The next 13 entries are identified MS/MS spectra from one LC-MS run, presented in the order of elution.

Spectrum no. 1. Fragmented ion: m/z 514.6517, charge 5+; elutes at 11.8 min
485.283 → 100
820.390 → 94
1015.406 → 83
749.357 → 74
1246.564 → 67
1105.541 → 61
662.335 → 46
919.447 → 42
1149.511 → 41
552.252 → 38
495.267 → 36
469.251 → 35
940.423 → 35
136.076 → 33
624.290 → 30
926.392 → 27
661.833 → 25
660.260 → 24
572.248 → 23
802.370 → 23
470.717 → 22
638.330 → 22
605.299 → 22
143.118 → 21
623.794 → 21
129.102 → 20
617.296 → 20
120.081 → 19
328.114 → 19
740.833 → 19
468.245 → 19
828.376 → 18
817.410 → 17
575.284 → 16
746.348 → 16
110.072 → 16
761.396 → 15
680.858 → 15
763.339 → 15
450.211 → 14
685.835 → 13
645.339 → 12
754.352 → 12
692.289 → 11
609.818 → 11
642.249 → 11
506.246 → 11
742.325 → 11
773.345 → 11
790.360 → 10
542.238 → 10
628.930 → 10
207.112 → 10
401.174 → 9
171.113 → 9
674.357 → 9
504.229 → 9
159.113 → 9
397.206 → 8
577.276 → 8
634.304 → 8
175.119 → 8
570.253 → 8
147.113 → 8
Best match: AVYAGEHEKPLQPDDVASGHASYK (prob. 90%)
Neutral mass: 2568.222 Da
Fragment ions:
- 110.072: immonium H
- 129.102: y1-H2O
- 136.076: immonium Y
- 143.118: a2
- 147.113: y1
- 171.113: b2
- 328.114: internal-PDD
- 397.206: y3
- 468.245: y4
- 605.299: y5
- 623.794: y12²⁺
- 624.290: y12²⁺ M+1
- 749.357: y7
- 802.370: y8-H2O
- 820.390: y8
- 919.447: y9
- 1149.511: y11
- 1246.564: y12

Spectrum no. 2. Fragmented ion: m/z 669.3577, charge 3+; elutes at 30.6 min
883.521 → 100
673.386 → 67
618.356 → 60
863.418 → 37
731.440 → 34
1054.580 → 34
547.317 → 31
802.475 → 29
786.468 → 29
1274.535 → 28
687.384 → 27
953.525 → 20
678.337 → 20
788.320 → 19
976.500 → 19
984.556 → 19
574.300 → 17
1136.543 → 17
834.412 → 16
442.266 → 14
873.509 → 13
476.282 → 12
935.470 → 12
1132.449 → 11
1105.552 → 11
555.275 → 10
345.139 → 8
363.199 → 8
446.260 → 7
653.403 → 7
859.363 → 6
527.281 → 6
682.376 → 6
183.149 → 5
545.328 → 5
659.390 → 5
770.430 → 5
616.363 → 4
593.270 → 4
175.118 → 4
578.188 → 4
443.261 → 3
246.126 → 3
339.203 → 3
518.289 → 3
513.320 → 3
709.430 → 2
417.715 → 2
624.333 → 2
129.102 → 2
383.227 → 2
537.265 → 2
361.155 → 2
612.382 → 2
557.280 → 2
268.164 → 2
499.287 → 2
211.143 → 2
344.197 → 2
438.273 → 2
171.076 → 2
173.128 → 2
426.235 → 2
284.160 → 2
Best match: KSVQMIM(ox)TSTPIGAVEGLK (prob. 99%)
Neutral mass: 2005.051 Da
Fragment ions:
- 129.102: y1-H2O
- 183.149: internal-PI-CO
- 211.143: internal-PI
- 268.164: internal-PIG
- 339.203: internal-PIGA
- 344.197: b6²⁺
- 417.715: b7²⁺
- 426.235: b4-NH3
- 438.273: internal-PIGAV
- 442.266: y9²⁺
- 443.261: b4
- 446.260: y4
- 545.328: y5
- 557.280: b5-NH3
- 574.300: b5
- 616.363: y6
- 659.390: a6
- 673.386: y7
- 687.384: b6
- 786.468: y8
- 834.412: b7
- 883.521: y9
- 935.470: b8
- 1054.580: y11-NH3

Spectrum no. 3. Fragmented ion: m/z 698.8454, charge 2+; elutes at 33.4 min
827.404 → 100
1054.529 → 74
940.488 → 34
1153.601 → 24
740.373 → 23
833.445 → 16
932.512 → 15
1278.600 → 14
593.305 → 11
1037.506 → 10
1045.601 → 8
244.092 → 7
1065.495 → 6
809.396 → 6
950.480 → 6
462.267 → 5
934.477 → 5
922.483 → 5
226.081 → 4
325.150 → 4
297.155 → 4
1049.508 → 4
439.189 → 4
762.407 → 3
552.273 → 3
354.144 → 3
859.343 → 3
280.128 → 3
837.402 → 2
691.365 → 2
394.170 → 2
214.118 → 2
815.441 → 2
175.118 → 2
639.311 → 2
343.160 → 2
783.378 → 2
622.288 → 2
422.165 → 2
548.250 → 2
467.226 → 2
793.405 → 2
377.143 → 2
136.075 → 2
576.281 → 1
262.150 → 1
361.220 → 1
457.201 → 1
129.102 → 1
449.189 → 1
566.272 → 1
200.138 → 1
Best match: ENVNISFMTVSR (prob. 99%)
Neutral mass: 1395.676 Da
Fragment ions:
- 175.118: y1
- 214.118: internal-NV
- 226.081: b2-H2O
- 244.092: b2
- 262.150: y2
- 325.150: b3-H2O
- 343.160: b3
- 361.220: y3
- 439.189: b4-H2O
- 457.201: b4
- 462.267: y4
- 552.273: b5-H2O
- 576.281: y5-NH3
- 593.305: y5
- 639.311: b6-H2O
- 740.373: y6
- 809.396: y7-H2O
- 827.404: y7
- 922.483: y8-H2O
- 940.488: y8
- 1037.506: y9-NH3
- 1054.529: y9
- 1153.601: y10

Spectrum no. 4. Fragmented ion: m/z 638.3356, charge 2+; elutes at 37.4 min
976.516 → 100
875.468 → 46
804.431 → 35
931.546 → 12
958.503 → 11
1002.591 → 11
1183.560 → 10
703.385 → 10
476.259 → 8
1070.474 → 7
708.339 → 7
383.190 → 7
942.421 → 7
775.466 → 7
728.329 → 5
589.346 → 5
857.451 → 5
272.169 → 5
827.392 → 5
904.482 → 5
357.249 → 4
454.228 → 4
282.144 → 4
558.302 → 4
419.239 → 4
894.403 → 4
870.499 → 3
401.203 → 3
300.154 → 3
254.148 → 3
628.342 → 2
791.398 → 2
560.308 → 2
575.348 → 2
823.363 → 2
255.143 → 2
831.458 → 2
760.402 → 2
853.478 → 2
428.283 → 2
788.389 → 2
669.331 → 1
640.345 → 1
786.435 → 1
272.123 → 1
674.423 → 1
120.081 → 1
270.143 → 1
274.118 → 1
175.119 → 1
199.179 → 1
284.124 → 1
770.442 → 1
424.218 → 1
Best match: (ac)-ASVTATNLGFPR (prob. 99%)
Neutral mass: 1274.657 Da
Fragment ions:
- 120.081: immonium F
- 175.119: y1
- 255.143: y2-NH3
- 272.169: y2
- 282.144: b3-H2O
- 300.154: b3
- 383.190: b4-H2O
- 401.203: b4
- 419.239: y3
- 454.228: b5-H2O
- 476.259: y4
- 589.346: y5
- 703.385: y6
- 804.431: y7
- 875.468: y8
- 958.503: y9-H2O
- 976.516: y9

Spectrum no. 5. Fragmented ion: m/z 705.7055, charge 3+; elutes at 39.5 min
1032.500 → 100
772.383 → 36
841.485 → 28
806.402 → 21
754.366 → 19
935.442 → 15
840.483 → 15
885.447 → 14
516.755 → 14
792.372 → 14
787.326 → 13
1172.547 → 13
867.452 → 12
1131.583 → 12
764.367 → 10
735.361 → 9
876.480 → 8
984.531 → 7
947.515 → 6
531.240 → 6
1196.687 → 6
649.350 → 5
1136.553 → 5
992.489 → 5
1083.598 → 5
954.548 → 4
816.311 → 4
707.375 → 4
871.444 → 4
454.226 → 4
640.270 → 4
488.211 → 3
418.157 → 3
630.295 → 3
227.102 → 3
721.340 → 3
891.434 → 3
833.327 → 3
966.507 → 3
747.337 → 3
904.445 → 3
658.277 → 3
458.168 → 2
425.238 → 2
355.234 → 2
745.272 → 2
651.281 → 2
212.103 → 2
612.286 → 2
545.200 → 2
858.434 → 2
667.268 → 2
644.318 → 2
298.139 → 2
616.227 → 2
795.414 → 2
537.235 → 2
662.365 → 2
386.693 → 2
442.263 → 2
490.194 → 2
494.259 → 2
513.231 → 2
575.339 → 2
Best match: QLISSQDIVVPEAC(cam)SIEVK (prob. 99%)
Neutral mass: 2114.095 Da
Fragment ions:
- 227.102: internal-PE
- 298.139: internal-PEA
- 355.234: b3
- 418.157: internal-SSQD
- 425.238: b4-NH3
- 442.263: b4
- 458.168: internal-PEAC(cam)
- 490.194: internal-C(cam)SIE
- 516.755: y9²⁺
- 545.200: internal-PEAC(cam)S
- 575.339: y5
- 735.361: y6
- 754.366: b7-H2O
- 772.383: b7
- 806.402: y7
- 867.452: b8-H2O
- 935.442: y8
- 966.507: b9-H2O
- 984.531: b9
- 1032.500: y9
- 1083.598: b10
- 1131.583: y10
Probable co-eluting peptide: RNDDDEAKEEMYSFVTVAEDQTTK (4+, m/z 706.07): b5 616.227, b6 745.272, y7 792.372, b7 816.311, y8 891.434, y9 992.489

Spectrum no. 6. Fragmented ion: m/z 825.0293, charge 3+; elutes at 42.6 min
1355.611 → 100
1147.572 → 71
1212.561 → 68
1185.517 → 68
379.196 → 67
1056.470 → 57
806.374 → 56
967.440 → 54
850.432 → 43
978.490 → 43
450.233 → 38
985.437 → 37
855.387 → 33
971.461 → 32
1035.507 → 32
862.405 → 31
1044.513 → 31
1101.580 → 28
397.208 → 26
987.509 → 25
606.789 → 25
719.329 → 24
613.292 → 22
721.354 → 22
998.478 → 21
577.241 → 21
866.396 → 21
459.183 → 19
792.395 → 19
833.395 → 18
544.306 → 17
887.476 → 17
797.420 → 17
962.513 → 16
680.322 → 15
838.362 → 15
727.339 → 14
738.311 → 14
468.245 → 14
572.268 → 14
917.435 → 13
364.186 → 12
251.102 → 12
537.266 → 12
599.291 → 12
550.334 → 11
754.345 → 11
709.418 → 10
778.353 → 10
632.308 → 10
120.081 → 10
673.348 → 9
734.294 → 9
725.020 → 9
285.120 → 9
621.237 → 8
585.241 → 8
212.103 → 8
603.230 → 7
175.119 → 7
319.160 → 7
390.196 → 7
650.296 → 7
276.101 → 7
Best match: (pyro)-QAITAAGSGC(cam)M(ox)AGLEAEHFISSHE (prob. 90%)
Neutral mass: 2472.066 Da
Fragment ions:
- 120.081: immonium F
- 276.101: internal-M(ox)AG
- 285.120: y2
- 379.196: b4-H2O
- 397.208: b4
- 450.233: b5-H2O
- 459.183: y4
- 468.245: b5
- 572.268: y5
- 719.329: y6
- 778.353: y14-H2O²⁺
- 985.437: y8
- 1056.470: y9
- 1185.517: y10
- 1355.611: y12

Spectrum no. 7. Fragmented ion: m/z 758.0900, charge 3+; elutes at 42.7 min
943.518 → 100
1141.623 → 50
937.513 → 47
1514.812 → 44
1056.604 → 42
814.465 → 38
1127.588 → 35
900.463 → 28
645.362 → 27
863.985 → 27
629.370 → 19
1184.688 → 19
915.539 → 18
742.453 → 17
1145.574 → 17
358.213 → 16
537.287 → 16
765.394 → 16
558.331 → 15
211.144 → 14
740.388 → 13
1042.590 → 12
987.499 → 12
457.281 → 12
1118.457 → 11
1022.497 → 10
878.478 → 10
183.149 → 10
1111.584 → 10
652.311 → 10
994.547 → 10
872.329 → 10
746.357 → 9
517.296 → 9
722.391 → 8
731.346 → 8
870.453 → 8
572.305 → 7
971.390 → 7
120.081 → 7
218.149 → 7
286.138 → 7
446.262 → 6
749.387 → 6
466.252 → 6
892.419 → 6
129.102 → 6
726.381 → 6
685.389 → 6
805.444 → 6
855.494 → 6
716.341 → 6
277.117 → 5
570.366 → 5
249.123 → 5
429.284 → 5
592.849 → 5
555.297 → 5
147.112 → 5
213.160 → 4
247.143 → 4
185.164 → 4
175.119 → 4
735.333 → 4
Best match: STPLFVITNDKIGQLGAAEVAK (prob. 99%)
Neutral mass: 2271.248 Da
Fragment ions:
- 120.081: immonium F
- 129.102: y1-H2O
- 147.112: y1
- 183.149: internal-PL-CO
- 185.164: internal-VI-CO
- 211.144: internal-PL
- 213.160: internal-VI
- 218.149: y2
- 247.143: internal-FV
- 286.138: b3
- 358.213: internal-PLF
- 446.262: y4
- 457.281: internal-PLFV
- 517.296: y5
- 570.366: internal-PLFVI
- 592.849: y12²⁺
- 645.362: b6
- 749.387: b14-NH3²⁺
- 805.444: b15-H2O²⁺
- 814.465: b15²⁺
- 863.985: y17²⁺
- 878.478: b17²⁺
- 937.513: y18²⁺
- 943.518: y10
- 1042.590: y20²⁺
- 1056.604: y11
- 1184.688: y12
- 1514.812: b14

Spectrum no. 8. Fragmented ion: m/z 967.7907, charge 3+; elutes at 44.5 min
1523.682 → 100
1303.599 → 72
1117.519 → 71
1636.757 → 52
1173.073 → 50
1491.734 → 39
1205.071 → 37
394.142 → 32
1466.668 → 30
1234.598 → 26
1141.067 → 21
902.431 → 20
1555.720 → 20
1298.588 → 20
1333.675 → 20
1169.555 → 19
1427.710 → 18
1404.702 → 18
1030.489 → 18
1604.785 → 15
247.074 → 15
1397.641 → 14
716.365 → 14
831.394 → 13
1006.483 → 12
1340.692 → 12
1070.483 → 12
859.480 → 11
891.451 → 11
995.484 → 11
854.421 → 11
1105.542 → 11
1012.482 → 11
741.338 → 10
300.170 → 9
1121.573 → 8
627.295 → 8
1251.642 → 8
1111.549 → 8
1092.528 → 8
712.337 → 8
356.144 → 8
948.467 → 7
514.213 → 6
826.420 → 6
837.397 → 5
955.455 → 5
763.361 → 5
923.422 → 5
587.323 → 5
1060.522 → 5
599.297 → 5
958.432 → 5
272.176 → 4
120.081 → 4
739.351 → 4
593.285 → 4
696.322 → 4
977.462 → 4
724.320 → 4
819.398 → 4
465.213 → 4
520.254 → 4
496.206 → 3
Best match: MDFVPEESALNLSAVEVDKDTM(ox)AM(ox)VK (prob. 90%)
Neutral mass: 2900.350 Da
Fragment ions:
- 120.081: immonium F
- 247.074: b2
- 394.142: b3
- 712.337: y6
- 763.361: y7-CH4SO
- 891.451: y8-CH4SO
- 948.467: y17²⁺
- 955.455: y8
- 1006.483: y9-CH4SO
- 1070.483: y9
- 1169.555: y10
- 1173.073: y22-CH4SO²⁺
- 1205.071: y22²⁺
- 1234.598: y11-CH4SO
- 1298.588: y11
- 1397.641: y12
- 1404.702: y13-CH4SO
- 1491.734: y14-CH4SO
- 1555.720: y14

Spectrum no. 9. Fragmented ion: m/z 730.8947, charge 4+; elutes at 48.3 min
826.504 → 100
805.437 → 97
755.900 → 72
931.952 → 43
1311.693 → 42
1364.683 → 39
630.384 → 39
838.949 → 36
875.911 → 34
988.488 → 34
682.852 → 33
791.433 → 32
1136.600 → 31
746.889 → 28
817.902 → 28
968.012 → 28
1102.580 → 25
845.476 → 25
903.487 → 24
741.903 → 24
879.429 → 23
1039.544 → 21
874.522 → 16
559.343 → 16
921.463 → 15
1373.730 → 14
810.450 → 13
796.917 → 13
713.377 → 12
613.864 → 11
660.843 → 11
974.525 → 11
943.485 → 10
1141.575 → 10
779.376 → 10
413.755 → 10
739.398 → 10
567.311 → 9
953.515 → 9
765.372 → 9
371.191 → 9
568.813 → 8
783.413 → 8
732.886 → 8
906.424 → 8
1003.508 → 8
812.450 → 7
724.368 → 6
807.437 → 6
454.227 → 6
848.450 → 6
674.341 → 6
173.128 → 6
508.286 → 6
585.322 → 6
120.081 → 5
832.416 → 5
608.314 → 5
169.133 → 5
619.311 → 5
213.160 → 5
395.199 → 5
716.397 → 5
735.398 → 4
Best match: KGQTLGFIEQLGTHVPVEC(cam)PVAGELIK (prob. 90%)
Neutral mass: 2919.550 Da
Fragment ions:
- 120.081: immonium F
- 371.191: internal-IEQ
- 395.199: internal-GTHV
- 413.755: y8²⁺
- 454.227: internal-PVAGE
- 559.343: y5
- 567.311: b6-H2O
- 585.322: b6
- 630.384: y6
- 746.889: b14-H2O²⁺
- 755.900: b14²⁺
- 796.917: b15-NH3²⁺
- 805.437: b15²⁺
- 826.504: y8
- 845.476: b8
- 903.487: b17²⁺
- 968.012: b18²⁺
- 974.525: b9
- 1102.580: b10
- 1311.693: y12
- 1373.730: b13

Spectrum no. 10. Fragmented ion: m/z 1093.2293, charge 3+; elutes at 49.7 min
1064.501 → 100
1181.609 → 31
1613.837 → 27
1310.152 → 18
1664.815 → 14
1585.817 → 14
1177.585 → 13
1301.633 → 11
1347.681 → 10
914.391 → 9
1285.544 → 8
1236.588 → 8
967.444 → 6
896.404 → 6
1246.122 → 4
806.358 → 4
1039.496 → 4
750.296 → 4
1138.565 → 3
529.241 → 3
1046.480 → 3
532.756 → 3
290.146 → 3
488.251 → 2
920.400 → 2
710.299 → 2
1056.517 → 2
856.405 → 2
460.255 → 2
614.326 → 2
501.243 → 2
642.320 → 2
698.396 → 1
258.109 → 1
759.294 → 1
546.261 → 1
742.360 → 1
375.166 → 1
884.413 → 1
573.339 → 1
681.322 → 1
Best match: LGFNNIQEPRPIYAPGYGLIPASQLYDDR (prob. 90%)
Neutral mass: 3276.666 Da
Fragment ions:
- 258.109: internal-QE
- 290.146: y2
- 375.166: internal-PGYG
- 488.251: internal-PGYGL
- 529.241: b5-NH3
- 532.756: y9²⁺
- 546.261: b5
- 642.320: b6-NH3
- 681.322: y5
- 698.396: internal-PRPIYA
- 896.404: y7
- 967.444: y8
- 1046.480: y9-H2O
- 1064.501: y9
- 1177.585: y10
- 1181.609: y21²⁺
- 1246.122: y22²⁺
- 1301.633: y23-NH3²⁺
- 1310.152: y23²⁺
- 1347.681: y12
- 1613.837: b14
- 1664.815: y15

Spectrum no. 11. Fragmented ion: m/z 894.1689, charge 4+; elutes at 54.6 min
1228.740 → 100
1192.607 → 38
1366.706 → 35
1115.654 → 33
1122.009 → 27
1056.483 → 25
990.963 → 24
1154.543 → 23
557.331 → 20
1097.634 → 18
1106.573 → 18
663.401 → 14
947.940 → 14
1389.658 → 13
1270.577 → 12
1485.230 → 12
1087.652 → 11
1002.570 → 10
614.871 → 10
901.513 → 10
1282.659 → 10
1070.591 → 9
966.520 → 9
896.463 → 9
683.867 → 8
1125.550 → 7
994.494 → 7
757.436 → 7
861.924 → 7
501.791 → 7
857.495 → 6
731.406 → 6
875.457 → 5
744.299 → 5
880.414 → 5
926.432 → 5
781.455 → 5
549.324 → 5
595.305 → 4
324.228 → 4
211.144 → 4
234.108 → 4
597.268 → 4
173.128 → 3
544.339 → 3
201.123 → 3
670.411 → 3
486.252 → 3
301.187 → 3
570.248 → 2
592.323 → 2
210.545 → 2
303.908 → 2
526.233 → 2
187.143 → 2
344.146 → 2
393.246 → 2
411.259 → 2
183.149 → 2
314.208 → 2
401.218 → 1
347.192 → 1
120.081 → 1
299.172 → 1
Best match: SLIGANSVVEDVM(ox)MMGSDFYEKEEDRPNLPGK (prob. 85%); or SLIGANSVVEDVMM(ox)MGSDFYEKEEDRPNLPGK (prob. 5%)
Too few site-determining ions to place the modification firmly.
Neutral mass: 3572.646 Da
Fragment ions (best match):
- 120.081: immonium F
- 173.128: a2
- 201.123: b2
- 301.187: y3
- 314.208: b3
- 781.455: y7
- 990.963: y17²⁺
- 1056.483: y18²⁺
- 1122.009: y19²⁺
- 1282.659: y11

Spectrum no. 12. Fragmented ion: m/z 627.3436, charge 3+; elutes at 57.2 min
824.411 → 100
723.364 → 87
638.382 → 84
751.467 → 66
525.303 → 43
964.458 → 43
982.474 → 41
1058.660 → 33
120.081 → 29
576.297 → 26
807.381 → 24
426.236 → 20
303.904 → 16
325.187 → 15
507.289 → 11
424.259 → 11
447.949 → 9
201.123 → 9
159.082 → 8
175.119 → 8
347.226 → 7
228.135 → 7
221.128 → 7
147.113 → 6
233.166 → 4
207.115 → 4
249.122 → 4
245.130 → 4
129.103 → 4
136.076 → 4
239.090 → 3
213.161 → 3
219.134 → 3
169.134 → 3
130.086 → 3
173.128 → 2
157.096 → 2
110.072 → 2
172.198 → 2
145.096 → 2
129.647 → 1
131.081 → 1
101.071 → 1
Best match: TPVQVLLFSATFNDTVK (prob. 98%)
Neutral mass: 1879.009 Da
Fragment ions:
- 101.071: immonium Q
- 120.081: immonium F
- 129.103: y1-H2O
- 130.086: y1-NH3
- 147.113: y1
- 173.128: internal-TV-CO
- 201.123: internal-TV
- 221.128: internal-TF-CO
- 228.135: internal-VQ
- 249.122: internal-TF
- 325.187: internal-PVQ
- 347.226: y3
- 426.236: b4
- 507.289: b5-H2O
- 525.303: b5
- 576.297: y5
- 638.382: b6
- 723.364: y6
- 751.467: b7
- 807.381: y7-NH3
- 824.411: y7
- 964.458: y9-H2O
- 982.474: y9

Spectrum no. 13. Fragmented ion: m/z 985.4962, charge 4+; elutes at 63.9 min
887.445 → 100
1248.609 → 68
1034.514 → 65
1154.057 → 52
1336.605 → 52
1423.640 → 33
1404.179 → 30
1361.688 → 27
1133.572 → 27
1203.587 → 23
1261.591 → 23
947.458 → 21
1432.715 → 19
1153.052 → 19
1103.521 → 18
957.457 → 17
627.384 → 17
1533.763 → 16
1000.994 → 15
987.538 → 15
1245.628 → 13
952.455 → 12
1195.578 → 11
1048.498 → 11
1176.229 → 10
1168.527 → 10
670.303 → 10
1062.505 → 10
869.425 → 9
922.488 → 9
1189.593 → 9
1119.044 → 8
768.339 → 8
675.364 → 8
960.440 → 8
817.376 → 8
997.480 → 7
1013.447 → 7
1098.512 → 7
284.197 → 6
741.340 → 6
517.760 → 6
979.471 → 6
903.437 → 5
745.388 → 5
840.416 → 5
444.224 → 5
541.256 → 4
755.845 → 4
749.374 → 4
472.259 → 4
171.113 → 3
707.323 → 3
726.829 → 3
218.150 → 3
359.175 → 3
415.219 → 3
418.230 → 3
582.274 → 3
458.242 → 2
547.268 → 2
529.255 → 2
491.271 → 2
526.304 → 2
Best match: VAIMGVGGLGHLAIQFAHAMGC(cam)DVTAIDVFPDKEAEAK (prob. 90%)
Neutral mass: 3937.956 Da
Fragment ions:
- 171.113: b2
- 218.150: y2
- 284.197: b3
- 418.230: y4
- 444.224: y8²⁺
- 472.259: b5
- 517.760: y9²⁺
- 529.255: y5-H2O
- 541.256: internal-PDKEA
- 547.268: y5
- 670.303: internal-PDKEAE
- 675.364: y6
- 869.425: y8-H2O
- 887.445: y8
- 922.488: b19²⁺
- 1034.514: y9
- 1048.498: y19²⁺
- 1133.572: y10
- 1154.057: b23²⁺
- 1203.587: b24²⁺
- 1245.628: b25-NH3²⁺
- 1248.609: y11
- 1261.591: y23²⁺
- 1361.688: y12
- 1432.715: y13
- 1533.763: y14

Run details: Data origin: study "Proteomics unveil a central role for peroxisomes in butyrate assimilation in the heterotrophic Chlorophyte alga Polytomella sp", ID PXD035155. Organism of origin: Polytomella sp. SAG 198.80. Sample details: strain: SAG 198.80; material: cells; medium: HBP medium with butyrate (1 gC/L); time: exponential growth phase. Protein digestion was performed with trypsin. Measured on Q Exactive HF.